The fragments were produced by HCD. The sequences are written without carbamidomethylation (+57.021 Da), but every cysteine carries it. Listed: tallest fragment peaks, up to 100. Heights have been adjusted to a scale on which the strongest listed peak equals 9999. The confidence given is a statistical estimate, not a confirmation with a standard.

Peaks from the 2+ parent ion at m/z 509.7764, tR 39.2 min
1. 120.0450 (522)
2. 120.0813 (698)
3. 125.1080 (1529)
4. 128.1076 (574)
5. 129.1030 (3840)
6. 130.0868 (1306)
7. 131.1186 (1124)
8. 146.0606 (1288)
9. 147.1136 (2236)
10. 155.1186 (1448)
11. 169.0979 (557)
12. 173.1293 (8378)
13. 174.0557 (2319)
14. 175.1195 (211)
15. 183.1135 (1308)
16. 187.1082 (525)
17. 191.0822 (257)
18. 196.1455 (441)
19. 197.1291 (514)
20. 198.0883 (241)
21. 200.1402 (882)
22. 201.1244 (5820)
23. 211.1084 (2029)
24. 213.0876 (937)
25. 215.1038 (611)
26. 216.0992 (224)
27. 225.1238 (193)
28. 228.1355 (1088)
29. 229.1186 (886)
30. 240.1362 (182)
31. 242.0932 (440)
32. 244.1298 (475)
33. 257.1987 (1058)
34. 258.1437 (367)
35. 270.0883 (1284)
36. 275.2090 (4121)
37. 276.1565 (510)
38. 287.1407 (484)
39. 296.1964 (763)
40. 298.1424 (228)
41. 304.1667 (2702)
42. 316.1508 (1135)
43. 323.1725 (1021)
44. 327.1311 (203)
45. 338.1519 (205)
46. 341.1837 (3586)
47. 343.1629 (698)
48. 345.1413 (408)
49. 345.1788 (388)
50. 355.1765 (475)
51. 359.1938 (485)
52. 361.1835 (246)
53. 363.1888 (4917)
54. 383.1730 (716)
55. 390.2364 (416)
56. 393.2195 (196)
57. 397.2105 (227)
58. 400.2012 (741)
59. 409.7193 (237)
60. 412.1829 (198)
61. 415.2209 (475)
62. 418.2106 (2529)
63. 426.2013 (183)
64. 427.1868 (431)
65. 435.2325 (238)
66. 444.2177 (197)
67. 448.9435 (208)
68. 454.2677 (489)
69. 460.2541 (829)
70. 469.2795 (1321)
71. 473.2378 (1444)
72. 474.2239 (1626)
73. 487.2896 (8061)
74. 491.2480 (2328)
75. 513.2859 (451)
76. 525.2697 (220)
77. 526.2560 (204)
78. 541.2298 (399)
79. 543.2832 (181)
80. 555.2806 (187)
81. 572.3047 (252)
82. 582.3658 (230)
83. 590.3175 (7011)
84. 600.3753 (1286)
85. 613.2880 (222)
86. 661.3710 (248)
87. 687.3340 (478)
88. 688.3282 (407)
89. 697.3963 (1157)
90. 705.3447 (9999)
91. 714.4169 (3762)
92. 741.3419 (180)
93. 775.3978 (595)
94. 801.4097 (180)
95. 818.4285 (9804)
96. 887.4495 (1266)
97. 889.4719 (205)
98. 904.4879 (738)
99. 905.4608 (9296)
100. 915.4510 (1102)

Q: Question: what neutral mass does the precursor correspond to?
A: 1017.538 Da, found by subtracting 1.00728 from the m/z and multiplying the difference by 2.

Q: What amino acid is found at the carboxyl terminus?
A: K (lysine).

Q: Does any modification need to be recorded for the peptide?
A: No, none to report.

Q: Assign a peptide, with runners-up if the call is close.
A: LSLDVQSEK [99%]

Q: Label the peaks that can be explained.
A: y1-H2O at 129.1030, y1-NH3 at 130.0868, y1 at 147.1136, a2 at 173.1293, b2-H2O at 183.1135, int DV-CO at 187.1082, int QS-H2O at 198.0883, int VQ-CO at 200.1402, b2 at 201.1244, int DV at 215.1038, int QS at 216.0992, int VQ at 228.1355, int LD at 229.1186, y2-H2O at 258.1437, y2 at 276.1565, b3-H2O at 296.1964, int SLD-H2O at 298.1424, int SLD at 316.1508, int QSE-H2O at 327.1311, int DVQ at 343.1629, int QSE at 345.1413, y3-H2O at 345.1788, y3 at 363.1888, y7++ at 409.7193, int SLDV at 415.2209, y4-H2O at 473.2378, y4-NH3 at 474.2239, y4 at 491.2480, y5-H2O at 572.3047, y5 at 590.3175, y6-H2O at 687.3340, y6 at 705.3447, y7-NH3 at 801.4097, y7 at 818.4285, y8-H2O at 887.4495, y8 at 905.4608

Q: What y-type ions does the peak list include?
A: y1, y2, y3, y4, y5, y6, y7 and y8.

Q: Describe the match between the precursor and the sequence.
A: Computed m/z 509.7744, giving +3.9 ppm error.